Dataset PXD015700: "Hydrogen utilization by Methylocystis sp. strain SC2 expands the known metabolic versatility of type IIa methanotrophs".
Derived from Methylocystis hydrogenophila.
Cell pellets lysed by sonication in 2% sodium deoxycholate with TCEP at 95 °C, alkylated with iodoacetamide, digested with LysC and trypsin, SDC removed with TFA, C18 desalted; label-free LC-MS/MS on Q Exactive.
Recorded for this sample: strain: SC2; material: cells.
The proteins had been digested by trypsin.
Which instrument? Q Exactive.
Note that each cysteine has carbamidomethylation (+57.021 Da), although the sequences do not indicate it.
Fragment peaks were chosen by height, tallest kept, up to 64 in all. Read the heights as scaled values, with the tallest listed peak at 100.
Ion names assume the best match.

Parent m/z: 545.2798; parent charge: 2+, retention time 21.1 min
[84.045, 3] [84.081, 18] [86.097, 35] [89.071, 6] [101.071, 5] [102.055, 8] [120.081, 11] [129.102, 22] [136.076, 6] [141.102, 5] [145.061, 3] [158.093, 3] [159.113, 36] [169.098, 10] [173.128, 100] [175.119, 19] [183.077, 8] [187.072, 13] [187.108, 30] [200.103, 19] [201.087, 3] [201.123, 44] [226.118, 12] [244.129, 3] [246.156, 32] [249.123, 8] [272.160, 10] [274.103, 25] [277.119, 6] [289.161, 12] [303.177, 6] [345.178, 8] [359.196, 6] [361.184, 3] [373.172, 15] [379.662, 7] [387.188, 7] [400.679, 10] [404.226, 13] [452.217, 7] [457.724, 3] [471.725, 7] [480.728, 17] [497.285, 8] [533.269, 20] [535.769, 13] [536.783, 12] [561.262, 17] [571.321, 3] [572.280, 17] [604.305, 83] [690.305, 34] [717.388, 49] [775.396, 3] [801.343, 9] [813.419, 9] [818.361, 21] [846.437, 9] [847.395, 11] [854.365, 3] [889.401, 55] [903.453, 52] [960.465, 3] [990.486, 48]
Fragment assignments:
y1: 175.119
y3: 404.226
y4: 533.269
y5: 604.305
y6: 717.388
y6^2: 359.196
y7: 846.437
y8: 903.453
y9: 990.486
b2: 187.108
b3: 244.129
b4: 373.172
y1-NH3: 158.093
b2-H2O: 169.098
b3-H2O: 226.118
a2: 159.113
a4: 345.178
internal SG: 145.061
internal AE-H2O: 183.077
internal GE: 187.072
internal AE: 201.087
internal SGE: 274.103
internal SGEI: 387.188
imm. E-H2O: 84.045
imm. L/I: 86.097
imm. Q: 101.071
imm. E: 102.055
Assignment: VSGEIAEQTR
Posterior probability: 0.99
Matched intensity: 48% | Backbone bonds with an ion: 8 of 9 | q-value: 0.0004 | Source protein: Large ribosomal subunit protein bL21 (rplU, A0ABX6EJL6) | Position in protein: 58-67 | Measured neutral mass: 1088.545 Da